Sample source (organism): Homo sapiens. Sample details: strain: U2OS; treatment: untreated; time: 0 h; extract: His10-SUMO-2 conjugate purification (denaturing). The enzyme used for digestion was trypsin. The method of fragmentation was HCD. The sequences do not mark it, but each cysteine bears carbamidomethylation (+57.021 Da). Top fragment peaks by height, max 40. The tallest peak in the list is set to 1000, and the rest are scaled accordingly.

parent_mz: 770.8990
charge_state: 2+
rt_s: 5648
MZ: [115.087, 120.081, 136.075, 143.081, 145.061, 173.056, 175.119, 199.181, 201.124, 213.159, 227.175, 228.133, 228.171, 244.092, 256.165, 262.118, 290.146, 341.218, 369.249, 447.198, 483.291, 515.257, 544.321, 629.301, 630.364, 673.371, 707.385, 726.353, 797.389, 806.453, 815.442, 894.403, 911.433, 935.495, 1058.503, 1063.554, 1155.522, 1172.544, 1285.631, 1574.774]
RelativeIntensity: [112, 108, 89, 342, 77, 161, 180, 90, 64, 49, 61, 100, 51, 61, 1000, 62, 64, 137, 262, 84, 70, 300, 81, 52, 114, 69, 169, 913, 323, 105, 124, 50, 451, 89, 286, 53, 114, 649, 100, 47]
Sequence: [+43.0058]-VLINFNAPNPQDR (99%)
Mods: carbamylation on the N-terminus
Calculated mass: 1539.7794 Da
Mass error: +2.6 ppm
Bonds covered: 11 of 12
Protein match: IQ motif and SEC7 domain-containing protein 1 (IQSEC1, Q6DN90)
Position in protein: 838-850
Organism: Homo sapiens
Measured neutral mass: 1539.783 Da
Ions assigned: 115.09: a1, 120.08: immonium F, 143.08: b1, 175.12: y1, 199.18: internal LI-CO, 227.18: internal LI, 228.13: internal IN, 228.17: a2, 244.09: internal QD, 256.17: b2, 262.12: internal NF, 290.15: y2, 341.22: internal LIN, 369.25: b3, 447.20: internal NFNA, 483.29: b4, 515.26: y4, 629.30: y5, 630.36: b5, 726.35: y6, 797.39: y7, 815.44: b7, 894.40: y8-NH3, 911.43: y8, 1058.50: y9, 1155.52: y10-NH3, 1172.54: y10, 1285.63: y11